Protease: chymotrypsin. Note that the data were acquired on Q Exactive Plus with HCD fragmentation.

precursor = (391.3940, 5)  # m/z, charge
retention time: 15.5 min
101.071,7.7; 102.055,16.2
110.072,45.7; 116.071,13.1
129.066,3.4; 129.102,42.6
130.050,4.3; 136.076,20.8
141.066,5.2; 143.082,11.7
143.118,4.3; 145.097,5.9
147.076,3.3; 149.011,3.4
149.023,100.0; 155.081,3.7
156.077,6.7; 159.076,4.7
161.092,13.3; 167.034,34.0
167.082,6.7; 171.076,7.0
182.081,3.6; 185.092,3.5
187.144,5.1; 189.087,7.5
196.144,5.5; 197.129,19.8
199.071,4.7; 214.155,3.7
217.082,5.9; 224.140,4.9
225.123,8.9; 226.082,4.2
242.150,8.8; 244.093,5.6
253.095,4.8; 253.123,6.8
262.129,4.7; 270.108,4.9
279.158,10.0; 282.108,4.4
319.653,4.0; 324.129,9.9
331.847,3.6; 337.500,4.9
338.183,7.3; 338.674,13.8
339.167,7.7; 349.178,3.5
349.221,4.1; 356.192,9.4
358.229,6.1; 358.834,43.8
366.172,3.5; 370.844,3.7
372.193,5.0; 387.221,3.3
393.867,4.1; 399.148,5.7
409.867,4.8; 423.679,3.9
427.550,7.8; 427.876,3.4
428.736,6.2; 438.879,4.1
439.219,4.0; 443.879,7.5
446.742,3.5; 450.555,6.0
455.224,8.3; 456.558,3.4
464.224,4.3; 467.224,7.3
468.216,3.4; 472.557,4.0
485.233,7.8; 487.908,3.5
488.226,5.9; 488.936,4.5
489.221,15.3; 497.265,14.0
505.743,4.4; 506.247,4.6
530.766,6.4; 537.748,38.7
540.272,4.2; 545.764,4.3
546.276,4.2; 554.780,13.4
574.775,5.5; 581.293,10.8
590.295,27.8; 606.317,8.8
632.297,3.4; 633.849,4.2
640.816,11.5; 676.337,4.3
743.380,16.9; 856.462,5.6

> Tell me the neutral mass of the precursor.
Taking the proton mass 1.00728 off the m/z and then multiplying by 5 gives 1951.934 Da.

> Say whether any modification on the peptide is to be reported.
Yes, namely deamidation on N9.

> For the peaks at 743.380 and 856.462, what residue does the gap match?
With a residue mass of 113.084, leucine or isoleucine (L/I) matches the gap of 113.082.

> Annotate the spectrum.
606.32 (y5+); 743.38 (y6+); 372.19 (y6++); 856.46 (y7+); 428.74 (y7++); 497.27 (y8++); 331.85 (y8+++); 554.78 (y9++); 590.30 (y10++); 393.87 (y10+++); 640.82 (y11++); 427.55 (y11+++); 456.56 (y12+++); 242.15 (b2+); 356.19 (b3+); 485.23 (b4+); 102.06 (y1-H2O+); 217.08 (y2-H2O+); 581.29 (y10-H2O++); 224.14 (b2-H2O+); 225.12 (b2-NH3+); 338.18 (b3-H2O+); 339.17 (b3-NH3+); 467.22 (b4-H2O+); 101.07 (a1+); 214.16 (a2+); 324.13 (internal AN[Deamidated]H); 110.07 (imm. H)

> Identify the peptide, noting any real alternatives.
QLNETSTAN[Deamidated]HIHSRKDT
Confidence: confident, 99%

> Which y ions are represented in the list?
y5, y6, y7, y8, y9, y10, y11 and y12.

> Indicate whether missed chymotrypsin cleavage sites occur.
1 skipped, after L2.

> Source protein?
Transmembrane protein 41A (TMEM41A, Q96HV5), residues 248 to 264.